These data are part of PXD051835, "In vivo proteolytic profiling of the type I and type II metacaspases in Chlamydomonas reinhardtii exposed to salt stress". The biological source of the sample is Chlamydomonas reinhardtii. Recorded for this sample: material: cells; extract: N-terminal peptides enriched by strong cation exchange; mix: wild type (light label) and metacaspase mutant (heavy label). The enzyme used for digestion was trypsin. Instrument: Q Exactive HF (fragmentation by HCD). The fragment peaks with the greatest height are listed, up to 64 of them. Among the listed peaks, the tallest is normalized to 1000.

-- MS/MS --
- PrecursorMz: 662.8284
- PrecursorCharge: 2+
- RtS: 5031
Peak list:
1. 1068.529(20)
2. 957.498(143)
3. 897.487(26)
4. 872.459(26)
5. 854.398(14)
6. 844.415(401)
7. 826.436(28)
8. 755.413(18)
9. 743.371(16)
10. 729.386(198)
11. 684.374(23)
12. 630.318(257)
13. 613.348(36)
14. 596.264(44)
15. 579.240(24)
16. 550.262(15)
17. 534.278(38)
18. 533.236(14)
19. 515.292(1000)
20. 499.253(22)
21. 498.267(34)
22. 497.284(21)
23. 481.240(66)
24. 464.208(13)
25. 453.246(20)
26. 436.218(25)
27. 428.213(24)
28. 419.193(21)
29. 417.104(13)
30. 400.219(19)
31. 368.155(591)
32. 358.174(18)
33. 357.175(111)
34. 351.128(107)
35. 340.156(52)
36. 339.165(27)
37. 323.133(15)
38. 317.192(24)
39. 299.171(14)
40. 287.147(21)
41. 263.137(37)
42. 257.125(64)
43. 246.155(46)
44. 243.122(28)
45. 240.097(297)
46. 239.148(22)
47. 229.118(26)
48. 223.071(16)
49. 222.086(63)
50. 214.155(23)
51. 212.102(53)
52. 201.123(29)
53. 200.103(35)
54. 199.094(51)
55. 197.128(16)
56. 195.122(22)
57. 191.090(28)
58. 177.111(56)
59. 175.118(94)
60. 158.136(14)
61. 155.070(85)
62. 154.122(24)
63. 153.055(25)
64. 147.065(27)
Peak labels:
mz,ion
175.118,y1
246.155,y2
317.192,y3
515.292,y5
630.318,y6
729.386,y7
844.415,y8
957.498,y9
240.097,b2
368.155,b3
481.240,b4
596.264,b5
497.284,y5-H2O
498.267,y5-NH3
1068.529,y10-NH3
534.278,y10-H2O^2
222.086,b2-H2O
223.071,b2-NH3
351.128,b3-NH3
464.208,b4-NH3
579.240,b5-NH3
212.102,a2
453.246,a4
201.123,int. LD-CO
229.118,int. LD
257.125,int. QQ
357.175,int. QLD
Possible peptides:
1) (-17.03)-QQQLDVDPTAAR (very strong)
Mods: cyclisation to pyroglutamate on the N-terminus
Formula: C55H89N17O21
Calculated monoisotopic mass: 1323.6419 Da
Mass error: +0.3 ppm
Intensity explained: 80%
Backbone bonds with an ion: 9 of 11
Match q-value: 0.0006
Protein: Vps72/YL1 C-terminal domain-containing protein (CHLRE_17g728200v5, A0A2K3CQS8)
Taxon: Chlamydomonas reinhardtii
Observed mass: 1323.642 Da